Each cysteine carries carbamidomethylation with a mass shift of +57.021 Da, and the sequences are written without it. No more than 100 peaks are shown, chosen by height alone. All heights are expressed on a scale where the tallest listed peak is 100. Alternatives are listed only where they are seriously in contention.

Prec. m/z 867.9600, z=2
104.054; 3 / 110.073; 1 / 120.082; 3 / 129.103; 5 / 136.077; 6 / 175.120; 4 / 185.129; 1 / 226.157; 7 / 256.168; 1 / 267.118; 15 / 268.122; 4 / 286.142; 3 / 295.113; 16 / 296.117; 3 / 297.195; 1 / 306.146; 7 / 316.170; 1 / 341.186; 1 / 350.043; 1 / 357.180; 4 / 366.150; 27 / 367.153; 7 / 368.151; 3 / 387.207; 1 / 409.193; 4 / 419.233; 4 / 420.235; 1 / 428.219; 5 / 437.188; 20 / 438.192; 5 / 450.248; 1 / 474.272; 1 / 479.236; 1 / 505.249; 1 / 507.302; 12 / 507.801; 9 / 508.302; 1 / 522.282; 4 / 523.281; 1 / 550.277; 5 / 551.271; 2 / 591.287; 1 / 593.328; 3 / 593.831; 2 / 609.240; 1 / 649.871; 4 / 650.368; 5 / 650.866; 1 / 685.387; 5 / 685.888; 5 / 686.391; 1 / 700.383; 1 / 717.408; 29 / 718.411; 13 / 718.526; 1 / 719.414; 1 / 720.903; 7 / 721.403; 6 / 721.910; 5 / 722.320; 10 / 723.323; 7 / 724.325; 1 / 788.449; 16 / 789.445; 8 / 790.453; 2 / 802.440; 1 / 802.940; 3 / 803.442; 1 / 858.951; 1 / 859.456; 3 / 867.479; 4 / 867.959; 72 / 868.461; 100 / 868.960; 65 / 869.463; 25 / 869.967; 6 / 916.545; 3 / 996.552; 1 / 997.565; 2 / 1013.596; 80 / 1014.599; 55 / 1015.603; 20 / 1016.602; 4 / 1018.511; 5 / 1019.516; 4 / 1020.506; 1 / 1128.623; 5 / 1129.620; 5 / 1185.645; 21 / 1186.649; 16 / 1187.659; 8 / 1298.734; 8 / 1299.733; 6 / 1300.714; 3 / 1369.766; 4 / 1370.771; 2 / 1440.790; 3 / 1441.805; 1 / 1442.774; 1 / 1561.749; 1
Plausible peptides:
  MYAALGDPKAPGLGAFR (confident)
Modifications: none
Precursor mass error: +7.6 ppm
Intensity explained: 95%
Bond coverage: 12 of 16
From protein: DNA-dependent protein kinase catalytic subunit (PRKDC, P78527)
Stretches of unproven order: P11-L13, G14-F16
Peak labels: y_1 = 175.120 | y_4 = 450.248 | y_7 = 717.408 | y_8 = 788.449 | y_9 = 916.545 | y_10 = 1013.596 | y_10++ = 507.302 | y_11 = 1128.623 | y_12 = 1185.645 | y_12++ = 593.328 | y_13 = 1298.734 | y_13++ = 649.871 | y_14 = 1369.766 | y_14++ = 685.387 | y_15 = 1440.790 | y_15++ = 720.903 | y_16++ = 802.440 | b_2 = 295.113 | b_3 = 366.150 | b_4 = 437.188 | b_5 = 550.277 | b_7 = 722.320 | b_10 = 1018.511 | y_7-NH3 = 700.383 | a_2 = 267.118 | a_4 = 409.193 | a_5 = 522.282 | prec-H2O++ = 858.951 | prec-NH3++ = 859.456 | prec++ = 867.959 | int AL = 185.129 | int PK = 226.157 | int AAL = 256.168 | int LGD = 286.142 | int PKA = 297.195 | int YAA = 306.146 | int DPK = 341.186 | int ALGD = 357.180 | int YAAL = 419.233 | imm M = 104.054 | imm F = 120.082 | imm Y = 136.077 | a_2 iso1 = 268.122 | b_2 iso1 = 296.117 | b_3 iso1 = 367.153 | int YAAL iso1 = 420.235 | b_4 iso1 = 438.192 | y_10++ iso1 = 507.801 | y_10++ iso2 = 508.302 | a_5 iso1 = 523.281 | y_12++ iso1 = 593.831 | y_13++ iso1 = 650.368 | y_13++ iso2 = 650.866 | y_14++ iso1 = 685.888 | y_14++ iso2 = 686.391 | y_7 iso1 = 718.411 | y_7 iso2 = 719.414 | y_15++ iso1 = 721.403 | y_15++ iso2 = 721.910 | b_7 iso1 = 723.323 | b_7 iso2 = 724.325 | y_8 iso1 = 789.445 | y_8 iso2 = 790.453 | prec++ iso1 = 868.461 | prec++ iso2 = 868.960 | prec++ iso3 = 869.463 | y_10 iso1 = 1014.599 | y_10 iso2 = 1015.603 | y_10 iso3 = 1016.602 | b_10 iso1 = 1019.516 | y_11 iso1 = 1129.620 | y_12 iso1 = 1186.649 | y_12 iso2 = 1187.659 | y_13 iso1 = 1299.733 | y_14 iso1 = 1370.771 | y_15 iso1 = 1441.805

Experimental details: Sample: Homo sapiens. Sample conditions: extract: whole proteome; method: triplex SILAC (light/medium/heavy), basic reversed-phase fractionation, Q Exactive; silac mix: light DMSO, medium lenalidomide 1 uM, heavy lenalidomide 10 uM; fraction: 18. For digestion, trypsin was used. The data were collected using HCD fragmentation.